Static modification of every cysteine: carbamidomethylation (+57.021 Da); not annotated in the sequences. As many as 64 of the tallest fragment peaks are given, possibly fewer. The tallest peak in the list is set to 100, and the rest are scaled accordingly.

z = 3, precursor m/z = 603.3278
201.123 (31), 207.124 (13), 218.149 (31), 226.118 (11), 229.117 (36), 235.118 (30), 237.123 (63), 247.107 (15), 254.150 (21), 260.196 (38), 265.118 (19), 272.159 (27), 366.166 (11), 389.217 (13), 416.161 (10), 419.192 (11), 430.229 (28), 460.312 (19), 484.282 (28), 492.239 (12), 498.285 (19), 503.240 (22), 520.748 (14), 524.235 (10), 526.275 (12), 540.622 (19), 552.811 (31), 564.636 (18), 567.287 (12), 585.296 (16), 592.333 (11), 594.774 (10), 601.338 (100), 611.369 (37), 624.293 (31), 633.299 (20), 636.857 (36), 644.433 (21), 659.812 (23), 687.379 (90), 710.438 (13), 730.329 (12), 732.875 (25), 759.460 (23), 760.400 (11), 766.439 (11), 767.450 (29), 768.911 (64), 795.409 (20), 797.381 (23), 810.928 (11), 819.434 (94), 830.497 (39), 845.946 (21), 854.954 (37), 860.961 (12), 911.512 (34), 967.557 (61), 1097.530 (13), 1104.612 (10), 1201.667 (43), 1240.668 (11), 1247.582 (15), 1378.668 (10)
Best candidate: VATYTAPHHADAISIIK
Conf.: very strong, 99%
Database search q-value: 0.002
Observed mass: 1806.962 Da
Peptide ends: one end was not made by the enzyme
Matched peaks: y11²⁺ = 601.338, y15²⁺ = 819.434, y13²⁺ = 687.379, y14²⁺ = 768.911, internal TY-CO = 237.123, y9 = 967.557, y11 = 1201.667, y8 = 830.497, y2 = 260.196, y16²⁺ = 854.954, y12²⁺ = 636.857, internal IS = 201.123, y10²⁺ = 552.811, internal PH = 235.118, y9²⁺ = 484.282, b3 = 272.159, y7 = 759.460, y16-H2O²⁺ = 845.946, y6 = 644.433, b3-H2O = 254.150, y4 = 460.312, internal TY = 265.118, internal TY-H2O = 247.107, internal PH-CO = 207.124, y14-NH3²⁺ = 760.400, y15-NH3²⁺ = 810.928, y11-H2O²⁺ = 592.333, internal TYT = 366.166, y10 = 1104.612

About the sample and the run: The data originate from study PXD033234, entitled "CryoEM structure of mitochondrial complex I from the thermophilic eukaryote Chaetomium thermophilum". The sample was obtained from Thermochaetoides thermophila. Recorded for this sample: material: purified mitochondrial complex I. Proteins were subjected to digestion with trypsin. Fragmentation: HCD; instrument: Orbitrap Fusion Lumos.